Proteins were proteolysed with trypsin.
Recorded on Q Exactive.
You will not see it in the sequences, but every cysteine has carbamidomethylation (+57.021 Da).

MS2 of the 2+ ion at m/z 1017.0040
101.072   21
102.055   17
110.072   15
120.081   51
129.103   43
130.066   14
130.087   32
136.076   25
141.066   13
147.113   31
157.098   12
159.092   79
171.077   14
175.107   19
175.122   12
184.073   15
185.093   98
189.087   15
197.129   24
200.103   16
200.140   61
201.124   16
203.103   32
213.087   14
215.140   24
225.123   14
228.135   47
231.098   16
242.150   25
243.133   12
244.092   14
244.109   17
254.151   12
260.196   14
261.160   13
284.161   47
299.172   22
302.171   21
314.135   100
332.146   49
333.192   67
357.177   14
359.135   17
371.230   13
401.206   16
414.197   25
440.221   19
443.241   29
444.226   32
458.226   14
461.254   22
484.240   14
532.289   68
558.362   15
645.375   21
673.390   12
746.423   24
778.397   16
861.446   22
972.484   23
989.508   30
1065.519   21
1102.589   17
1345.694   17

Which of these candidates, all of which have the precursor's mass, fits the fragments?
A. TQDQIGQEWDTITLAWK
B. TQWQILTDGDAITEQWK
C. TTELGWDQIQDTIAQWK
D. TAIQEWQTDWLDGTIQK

The answer is C, TTELGWDQIQDTIAQWK. b and y ions with a match: 2 for A, 3 for B, 12 for C and 1 for D.

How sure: 99%
Peak annotations: {"y_1": 147.113, "y_2": 333.192, "y_3": 461.254, "y_4": 532.289, "y_5": 645.375, "y_6": 746.423, "y_7": 861.446, "y_8": 989.508, "y_9": 1102.589, "y_11": 1345.694, "b_2": 203.103, "b_3": 332.146, "y_1-H2O": 129.103, "y_1-NH3": 130.087, "y_3-H2O": 443.241, "y_3-NH3": 444.226, "y_8-NH3": 972.484, "b_2-H2O": 185.093, "b_3-H2O": 314.135, "b_5-H2O": 484.240, "a_2": 175.107, "internal TI-H2O": 197.129, "internal AQ": 200.103, "internal TE-H2O": 213.087, "internal TI": 215.140, "internal EL-H2O": 225.123, "internal TE": 231.098, "internal QI": 242.150, "internal EL": 243.133, "internal DQ": 244.092, "internal GW": 244.109, "internal DQI": 357.177, "internal GWD": 359.135, "internal TELG": 401.206, "internal IQDT": 458.226, "imm Q": 101.072, "imm E": 102.055, "imm W": 159.092}